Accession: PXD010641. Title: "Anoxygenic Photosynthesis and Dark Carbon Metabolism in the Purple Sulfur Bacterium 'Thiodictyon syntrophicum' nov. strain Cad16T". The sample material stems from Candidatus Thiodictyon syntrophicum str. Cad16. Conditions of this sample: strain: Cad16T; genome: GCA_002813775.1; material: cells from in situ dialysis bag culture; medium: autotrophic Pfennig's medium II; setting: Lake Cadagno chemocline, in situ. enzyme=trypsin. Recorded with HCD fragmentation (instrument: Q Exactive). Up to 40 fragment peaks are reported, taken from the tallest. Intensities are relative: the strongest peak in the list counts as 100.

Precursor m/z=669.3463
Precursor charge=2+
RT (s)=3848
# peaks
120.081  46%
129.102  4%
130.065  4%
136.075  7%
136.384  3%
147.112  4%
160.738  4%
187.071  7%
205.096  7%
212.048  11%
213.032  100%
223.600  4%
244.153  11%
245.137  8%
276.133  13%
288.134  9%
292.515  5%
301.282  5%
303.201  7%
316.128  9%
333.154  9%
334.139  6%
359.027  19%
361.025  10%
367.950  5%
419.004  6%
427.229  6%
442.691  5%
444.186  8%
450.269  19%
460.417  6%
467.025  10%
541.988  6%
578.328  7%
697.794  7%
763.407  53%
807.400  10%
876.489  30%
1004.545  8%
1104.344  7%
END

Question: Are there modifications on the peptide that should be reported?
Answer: No, none to report.

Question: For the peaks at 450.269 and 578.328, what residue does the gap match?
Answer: They sit 128.059 apart, and that matches glutamine (Q) (residue mass 128.059).

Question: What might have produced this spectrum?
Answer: EGFQINAQFGVK - 0.99

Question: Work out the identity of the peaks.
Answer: y1 = 147.112; y3 = 303.201; y4 = 450.269; y5 = 578.328; y7 = 763.407; y8 = 876.489; y9 = 1004.545; b2 = 187.071; b3 = 334.139; y1-H2O = 129.102; b3-H2O = 316.128; b4-H2O = 444.186; GF internal = 205.096; FQ internal = 276.133; GFQ internal = 333.154; QINA internal = 427.229; immonium F = 120.081